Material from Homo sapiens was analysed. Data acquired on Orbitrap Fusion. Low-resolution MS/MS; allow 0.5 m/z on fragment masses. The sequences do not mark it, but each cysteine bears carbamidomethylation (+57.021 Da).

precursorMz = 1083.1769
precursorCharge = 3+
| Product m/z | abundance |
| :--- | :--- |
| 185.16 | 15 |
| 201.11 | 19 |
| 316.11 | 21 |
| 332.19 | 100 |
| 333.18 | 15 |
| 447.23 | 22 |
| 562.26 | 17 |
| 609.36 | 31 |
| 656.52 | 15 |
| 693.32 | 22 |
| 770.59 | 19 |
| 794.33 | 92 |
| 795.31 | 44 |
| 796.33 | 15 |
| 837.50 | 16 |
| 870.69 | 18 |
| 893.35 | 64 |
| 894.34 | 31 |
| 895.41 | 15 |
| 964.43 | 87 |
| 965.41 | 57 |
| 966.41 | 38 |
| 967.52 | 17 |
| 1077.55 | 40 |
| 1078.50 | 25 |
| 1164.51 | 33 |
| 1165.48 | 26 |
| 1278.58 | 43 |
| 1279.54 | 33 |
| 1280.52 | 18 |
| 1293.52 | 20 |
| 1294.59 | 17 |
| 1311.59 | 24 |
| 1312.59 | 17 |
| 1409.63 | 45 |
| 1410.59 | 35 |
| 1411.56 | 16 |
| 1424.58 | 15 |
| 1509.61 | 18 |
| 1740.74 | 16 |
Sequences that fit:
1) K[Label:13C(6)15N(2)]MDLIDLEDETIDAEVMNSLAVTMDDFR[Label:13C(6)15N(4)] - near certain, 99%
Modified residues: a heavy SILAC label on K1 and a heavy SILAC label on R28; Chemical formula: C124[13C]12H221N27[15N]6O51S3; Monoisotopic mass: 3246.5101 Da; Error: -0.4 ppm; Matched intensity: 81%; Protein's organism: Homo sapiens
Annotation: y1 = 185.16, y2 = 332.19, y3 = 447.23, y4 = 562.26, b5 = 609.36, b11^2 = 656.52, y5 = 693.32, b13^2 = 770.59, y6 = 794.33, y6 isotope = 795.31, b7 = 837.50, b15^2 = 870.69, y7 = 893.35, y7 isotope = 894.34, y8 = 964.43, y8 isotope = 965.41, y9 = 1077.55, y9 isotope = 1078.50, y10 = 1164.51, y10 isotope = 1165.48, y11 = 1278.58, y11 isotope = 1279.54, b11-18 = 1293.52, b11 = 1311.59, b11 isotope = 1312.59, y12 = 1409.63, y12 isotope = 1410.59